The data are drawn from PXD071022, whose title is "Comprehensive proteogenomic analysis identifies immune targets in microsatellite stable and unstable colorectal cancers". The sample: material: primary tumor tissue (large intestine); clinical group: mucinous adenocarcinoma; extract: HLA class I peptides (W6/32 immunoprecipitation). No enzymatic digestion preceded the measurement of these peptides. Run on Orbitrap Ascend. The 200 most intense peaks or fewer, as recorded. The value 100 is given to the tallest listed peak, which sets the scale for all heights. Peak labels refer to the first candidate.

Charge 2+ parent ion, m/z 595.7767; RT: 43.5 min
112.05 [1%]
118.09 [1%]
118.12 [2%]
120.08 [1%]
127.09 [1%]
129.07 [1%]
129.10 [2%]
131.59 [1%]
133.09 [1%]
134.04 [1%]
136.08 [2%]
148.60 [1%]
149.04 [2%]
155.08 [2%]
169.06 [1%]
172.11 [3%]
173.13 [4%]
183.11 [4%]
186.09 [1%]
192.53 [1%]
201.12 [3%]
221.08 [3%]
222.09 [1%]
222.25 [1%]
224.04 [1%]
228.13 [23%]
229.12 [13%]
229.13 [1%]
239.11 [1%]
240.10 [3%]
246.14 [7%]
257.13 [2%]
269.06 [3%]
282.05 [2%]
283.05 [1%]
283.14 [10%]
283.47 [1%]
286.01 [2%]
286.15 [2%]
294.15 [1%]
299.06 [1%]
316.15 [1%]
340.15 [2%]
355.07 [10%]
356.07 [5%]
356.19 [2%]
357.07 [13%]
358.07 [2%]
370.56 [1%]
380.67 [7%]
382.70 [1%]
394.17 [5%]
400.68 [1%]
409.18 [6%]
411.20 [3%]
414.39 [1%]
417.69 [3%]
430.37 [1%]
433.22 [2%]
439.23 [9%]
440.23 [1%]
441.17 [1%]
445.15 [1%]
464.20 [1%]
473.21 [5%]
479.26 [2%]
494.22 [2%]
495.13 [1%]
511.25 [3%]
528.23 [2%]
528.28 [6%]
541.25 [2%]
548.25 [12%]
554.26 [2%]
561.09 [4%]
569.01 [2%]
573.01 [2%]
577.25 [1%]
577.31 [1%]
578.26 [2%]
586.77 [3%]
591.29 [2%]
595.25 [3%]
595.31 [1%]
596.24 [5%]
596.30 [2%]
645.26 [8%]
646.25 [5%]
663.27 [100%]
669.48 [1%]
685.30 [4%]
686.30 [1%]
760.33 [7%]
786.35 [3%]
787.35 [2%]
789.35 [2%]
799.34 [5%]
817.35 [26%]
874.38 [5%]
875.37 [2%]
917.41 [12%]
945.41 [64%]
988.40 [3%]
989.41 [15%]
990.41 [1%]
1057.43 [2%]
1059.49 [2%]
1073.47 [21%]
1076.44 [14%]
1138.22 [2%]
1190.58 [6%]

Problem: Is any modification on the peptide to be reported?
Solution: None.

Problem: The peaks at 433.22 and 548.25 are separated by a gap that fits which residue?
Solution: They sit 115.03 apart, and that matches aspartate (D) (residue mass 115.03).

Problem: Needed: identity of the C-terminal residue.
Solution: V, valine.

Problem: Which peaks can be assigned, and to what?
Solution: 118.09 (y1); 246.14 (y2); 528.28 (y5); 286.15 (b2); 433.22 (b3); 548.25 (b4); 663.27 (b5); 760.33 (b6); 380.67 (b6^2+); 817.35 (b7); 409.18 (b7^2+); 945.41 (b8); 473.21 (b8^2+); 1073.47 (b9); 228.13 (y2-H2O); 229.12 (y2-NH3); 356.19 (y3-H2O); 511.25 (y5-NH3); 645.26 (b5-H2O); 646.25 (b5-NH3); 799.34 (b7-H2O); 464.20 (b8-H2O^2+); 528.23 (b9-H2O^2+); 789.35 (a7); 917.41 (a8); 586.77 (precursor-H2O^2+); 127.09 (internal-PG-CO); 155.08 (internal-PG); 186.09 (internal-GQ); 257.13 (internal-QQ); 283.14 (internal-PGQ); 411.20 (internal-PGQQ); 120.08 (imm. F)

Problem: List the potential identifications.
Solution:
#1 REFDDPGQQV [0.99]

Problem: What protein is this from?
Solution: Zinc finger protein 397 (ZNF397, Q8NF99), residues 130 to 139.

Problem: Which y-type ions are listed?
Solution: y1, y2 and y5.